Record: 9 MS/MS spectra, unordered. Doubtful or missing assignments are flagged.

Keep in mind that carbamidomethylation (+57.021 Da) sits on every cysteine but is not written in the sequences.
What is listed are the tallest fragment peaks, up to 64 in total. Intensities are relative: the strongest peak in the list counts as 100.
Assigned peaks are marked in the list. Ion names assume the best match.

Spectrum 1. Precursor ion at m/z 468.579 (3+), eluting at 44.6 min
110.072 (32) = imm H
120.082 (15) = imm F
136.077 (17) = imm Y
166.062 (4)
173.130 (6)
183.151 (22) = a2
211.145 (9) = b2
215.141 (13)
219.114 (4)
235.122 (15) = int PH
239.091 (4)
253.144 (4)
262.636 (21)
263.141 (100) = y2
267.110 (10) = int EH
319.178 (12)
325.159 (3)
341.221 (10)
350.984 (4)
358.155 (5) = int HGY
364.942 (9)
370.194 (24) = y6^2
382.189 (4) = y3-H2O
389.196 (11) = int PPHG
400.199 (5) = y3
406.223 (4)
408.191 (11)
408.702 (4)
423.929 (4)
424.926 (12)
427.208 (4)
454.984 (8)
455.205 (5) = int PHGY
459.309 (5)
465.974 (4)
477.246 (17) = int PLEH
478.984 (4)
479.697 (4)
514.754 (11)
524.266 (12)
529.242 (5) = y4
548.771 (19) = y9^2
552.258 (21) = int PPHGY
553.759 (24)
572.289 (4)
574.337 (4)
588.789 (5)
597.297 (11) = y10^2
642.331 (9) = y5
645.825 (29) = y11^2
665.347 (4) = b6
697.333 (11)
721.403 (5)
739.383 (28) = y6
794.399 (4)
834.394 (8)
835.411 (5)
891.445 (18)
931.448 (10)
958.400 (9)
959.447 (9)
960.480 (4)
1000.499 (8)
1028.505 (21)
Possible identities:
#1 LPPHGYPLEHPF, probability 99%

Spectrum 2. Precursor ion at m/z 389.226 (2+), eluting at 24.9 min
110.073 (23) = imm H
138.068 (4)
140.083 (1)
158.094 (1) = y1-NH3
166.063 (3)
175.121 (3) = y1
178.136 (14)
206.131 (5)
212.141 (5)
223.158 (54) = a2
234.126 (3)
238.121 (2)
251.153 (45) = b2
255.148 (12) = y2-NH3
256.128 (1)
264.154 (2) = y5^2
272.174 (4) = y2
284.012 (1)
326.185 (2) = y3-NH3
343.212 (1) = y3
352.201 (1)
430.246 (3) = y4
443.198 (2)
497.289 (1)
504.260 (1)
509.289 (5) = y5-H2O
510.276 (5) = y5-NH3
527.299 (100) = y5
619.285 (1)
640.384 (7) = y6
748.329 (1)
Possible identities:
#1 HLPSAPR, probability 99%

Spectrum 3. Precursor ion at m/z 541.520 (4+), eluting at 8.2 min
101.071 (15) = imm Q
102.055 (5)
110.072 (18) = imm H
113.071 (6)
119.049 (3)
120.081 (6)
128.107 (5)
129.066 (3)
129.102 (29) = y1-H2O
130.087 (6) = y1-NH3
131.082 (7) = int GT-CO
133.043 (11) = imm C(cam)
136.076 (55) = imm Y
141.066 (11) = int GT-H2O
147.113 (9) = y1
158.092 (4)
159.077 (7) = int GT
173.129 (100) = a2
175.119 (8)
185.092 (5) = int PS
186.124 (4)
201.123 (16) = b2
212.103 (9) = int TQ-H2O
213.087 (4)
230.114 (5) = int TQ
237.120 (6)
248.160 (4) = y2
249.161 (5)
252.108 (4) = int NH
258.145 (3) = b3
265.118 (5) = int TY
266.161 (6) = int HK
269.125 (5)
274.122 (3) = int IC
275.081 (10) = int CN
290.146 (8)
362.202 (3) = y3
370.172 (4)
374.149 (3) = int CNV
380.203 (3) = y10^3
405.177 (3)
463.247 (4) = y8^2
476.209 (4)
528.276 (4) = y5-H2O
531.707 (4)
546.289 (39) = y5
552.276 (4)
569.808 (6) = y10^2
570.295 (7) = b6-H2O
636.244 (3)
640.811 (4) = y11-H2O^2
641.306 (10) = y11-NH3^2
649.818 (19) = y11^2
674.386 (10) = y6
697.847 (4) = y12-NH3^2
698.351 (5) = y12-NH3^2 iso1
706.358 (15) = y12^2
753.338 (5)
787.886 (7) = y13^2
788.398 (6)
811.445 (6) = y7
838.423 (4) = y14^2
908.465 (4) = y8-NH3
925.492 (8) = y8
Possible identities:
#1 SLGTQTYICNVNHKPSNTK at M+1, probability 75%
#2 SLGTQ[Deamidated]TYICNVNHKPSNTK, probability 15%
Deamidation and a 13C precursor both add about 1 Da.

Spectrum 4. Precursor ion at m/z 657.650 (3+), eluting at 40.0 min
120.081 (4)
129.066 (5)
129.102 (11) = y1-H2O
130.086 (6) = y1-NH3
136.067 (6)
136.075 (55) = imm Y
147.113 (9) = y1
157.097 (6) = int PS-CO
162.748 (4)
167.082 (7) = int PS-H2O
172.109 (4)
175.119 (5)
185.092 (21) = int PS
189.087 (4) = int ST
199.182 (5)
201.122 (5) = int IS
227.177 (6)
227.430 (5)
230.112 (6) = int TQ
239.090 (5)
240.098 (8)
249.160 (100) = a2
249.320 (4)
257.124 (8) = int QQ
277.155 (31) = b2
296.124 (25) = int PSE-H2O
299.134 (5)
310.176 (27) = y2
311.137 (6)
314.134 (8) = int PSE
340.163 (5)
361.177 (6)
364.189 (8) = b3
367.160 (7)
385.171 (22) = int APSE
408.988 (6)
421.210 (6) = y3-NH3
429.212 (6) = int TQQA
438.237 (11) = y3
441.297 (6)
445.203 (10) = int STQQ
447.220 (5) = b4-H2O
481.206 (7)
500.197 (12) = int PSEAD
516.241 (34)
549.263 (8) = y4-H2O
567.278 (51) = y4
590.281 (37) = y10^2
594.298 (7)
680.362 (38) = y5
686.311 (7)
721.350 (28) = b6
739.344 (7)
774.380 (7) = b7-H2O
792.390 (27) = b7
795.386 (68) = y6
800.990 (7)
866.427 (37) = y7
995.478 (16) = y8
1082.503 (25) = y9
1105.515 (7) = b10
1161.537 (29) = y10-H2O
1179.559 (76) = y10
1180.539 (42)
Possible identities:
#1 YISTQQAPSEADLEQYK, probability 99%

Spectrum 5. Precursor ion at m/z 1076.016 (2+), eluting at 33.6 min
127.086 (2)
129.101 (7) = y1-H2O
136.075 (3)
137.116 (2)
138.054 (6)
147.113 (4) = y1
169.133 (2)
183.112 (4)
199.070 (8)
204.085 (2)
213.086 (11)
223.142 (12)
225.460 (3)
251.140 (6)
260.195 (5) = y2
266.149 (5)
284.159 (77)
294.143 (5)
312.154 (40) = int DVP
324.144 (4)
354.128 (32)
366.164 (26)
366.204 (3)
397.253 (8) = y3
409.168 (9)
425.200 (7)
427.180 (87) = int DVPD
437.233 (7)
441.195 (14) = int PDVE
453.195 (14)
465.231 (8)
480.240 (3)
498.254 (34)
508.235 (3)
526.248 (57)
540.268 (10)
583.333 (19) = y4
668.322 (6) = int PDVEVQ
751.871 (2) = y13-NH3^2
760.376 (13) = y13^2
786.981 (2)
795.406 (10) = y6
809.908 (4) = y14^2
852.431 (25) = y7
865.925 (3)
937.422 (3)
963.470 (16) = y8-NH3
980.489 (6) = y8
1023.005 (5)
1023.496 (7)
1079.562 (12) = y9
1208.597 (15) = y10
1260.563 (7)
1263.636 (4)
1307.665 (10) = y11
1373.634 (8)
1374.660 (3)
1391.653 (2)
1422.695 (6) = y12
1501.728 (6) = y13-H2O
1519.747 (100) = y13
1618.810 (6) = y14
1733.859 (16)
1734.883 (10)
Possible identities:
#1 [Acetyl]-M[Oxidation]DIDVPDVEVQGPDWHLK, probability 90%

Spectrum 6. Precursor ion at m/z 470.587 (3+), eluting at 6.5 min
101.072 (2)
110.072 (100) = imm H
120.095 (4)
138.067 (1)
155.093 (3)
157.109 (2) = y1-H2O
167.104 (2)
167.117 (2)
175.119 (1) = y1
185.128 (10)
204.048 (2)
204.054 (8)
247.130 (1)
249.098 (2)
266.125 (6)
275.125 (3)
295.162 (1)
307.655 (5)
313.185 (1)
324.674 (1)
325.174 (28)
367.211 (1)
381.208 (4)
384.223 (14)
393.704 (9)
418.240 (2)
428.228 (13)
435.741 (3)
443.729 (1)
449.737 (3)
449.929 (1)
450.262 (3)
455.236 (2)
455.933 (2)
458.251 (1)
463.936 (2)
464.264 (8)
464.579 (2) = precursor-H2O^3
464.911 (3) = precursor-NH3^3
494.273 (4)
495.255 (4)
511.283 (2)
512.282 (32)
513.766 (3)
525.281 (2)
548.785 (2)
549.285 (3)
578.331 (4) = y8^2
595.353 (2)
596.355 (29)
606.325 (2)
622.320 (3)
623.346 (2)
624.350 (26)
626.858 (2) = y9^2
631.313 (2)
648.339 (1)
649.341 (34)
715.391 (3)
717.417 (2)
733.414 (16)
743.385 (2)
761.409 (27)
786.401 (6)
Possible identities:
#1 [Carbamyl]-NPKRHHRQ[Deamidated]HR, probability 40%
#2 [Carbamyl]-NPKRHHRQHR at M+1, probability 25%
#3 [Carbamyl]-N[Deamidated]PKRHHRQHR, probability 15%
#4 something else, probability 20%

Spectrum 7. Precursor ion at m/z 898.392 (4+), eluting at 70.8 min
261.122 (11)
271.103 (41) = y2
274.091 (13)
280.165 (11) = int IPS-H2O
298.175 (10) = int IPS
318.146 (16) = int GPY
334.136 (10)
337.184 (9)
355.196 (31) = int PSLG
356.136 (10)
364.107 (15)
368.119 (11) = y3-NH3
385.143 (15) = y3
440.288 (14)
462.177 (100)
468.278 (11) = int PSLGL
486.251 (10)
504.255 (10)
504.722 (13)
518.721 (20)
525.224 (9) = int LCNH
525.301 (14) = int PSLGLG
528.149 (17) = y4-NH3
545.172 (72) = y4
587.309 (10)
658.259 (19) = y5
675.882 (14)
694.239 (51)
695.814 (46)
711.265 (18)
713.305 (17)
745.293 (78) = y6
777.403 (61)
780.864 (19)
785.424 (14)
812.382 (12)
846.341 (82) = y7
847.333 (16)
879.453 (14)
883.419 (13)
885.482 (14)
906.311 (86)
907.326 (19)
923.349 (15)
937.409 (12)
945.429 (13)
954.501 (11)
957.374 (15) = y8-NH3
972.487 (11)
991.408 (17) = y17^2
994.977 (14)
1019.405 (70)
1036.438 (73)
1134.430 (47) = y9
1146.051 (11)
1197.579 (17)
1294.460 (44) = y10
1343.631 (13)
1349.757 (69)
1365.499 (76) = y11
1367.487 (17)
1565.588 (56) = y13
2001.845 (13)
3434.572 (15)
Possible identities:
#1 [Acetyl]-M[Oxidation]CHIGCPDIPSLGLGPYVSIACCQTSLCNHD, probability 90%

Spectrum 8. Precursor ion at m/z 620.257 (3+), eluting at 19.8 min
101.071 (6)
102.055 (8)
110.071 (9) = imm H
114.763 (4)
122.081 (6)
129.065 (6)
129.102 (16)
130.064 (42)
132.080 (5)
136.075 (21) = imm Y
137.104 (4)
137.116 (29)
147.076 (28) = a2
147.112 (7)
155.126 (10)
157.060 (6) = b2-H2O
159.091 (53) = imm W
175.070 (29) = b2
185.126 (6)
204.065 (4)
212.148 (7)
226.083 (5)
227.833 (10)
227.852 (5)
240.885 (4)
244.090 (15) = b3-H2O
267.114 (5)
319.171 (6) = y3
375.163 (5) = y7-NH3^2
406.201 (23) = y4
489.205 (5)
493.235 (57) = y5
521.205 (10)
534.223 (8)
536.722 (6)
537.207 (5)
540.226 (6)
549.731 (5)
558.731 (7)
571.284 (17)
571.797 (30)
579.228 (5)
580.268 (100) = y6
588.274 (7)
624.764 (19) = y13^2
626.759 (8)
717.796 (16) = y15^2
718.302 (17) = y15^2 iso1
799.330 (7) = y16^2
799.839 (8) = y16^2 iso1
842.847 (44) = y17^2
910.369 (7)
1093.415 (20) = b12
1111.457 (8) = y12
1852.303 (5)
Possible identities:
#1 SSSYGQ[Deamidated]HGSGSGWSSSSGR, probability 99%

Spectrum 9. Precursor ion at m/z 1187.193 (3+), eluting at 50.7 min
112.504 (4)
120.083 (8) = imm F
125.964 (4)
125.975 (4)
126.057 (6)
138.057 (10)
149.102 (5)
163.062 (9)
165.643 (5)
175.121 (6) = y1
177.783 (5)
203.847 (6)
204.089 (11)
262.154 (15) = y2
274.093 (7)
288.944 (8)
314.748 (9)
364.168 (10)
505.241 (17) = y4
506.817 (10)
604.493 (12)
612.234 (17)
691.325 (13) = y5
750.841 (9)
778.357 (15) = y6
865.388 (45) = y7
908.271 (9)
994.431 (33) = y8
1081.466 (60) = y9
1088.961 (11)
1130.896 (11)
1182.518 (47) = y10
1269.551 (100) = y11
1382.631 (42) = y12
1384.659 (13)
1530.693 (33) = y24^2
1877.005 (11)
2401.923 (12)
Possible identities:
#1 [Acetyl]-TVCPKDWEFYQARCFFLSTSESSWNESR, probability 90%

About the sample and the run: The biological material was derived from Homo sapiens. Tandem mass spectra were obtained by HCD.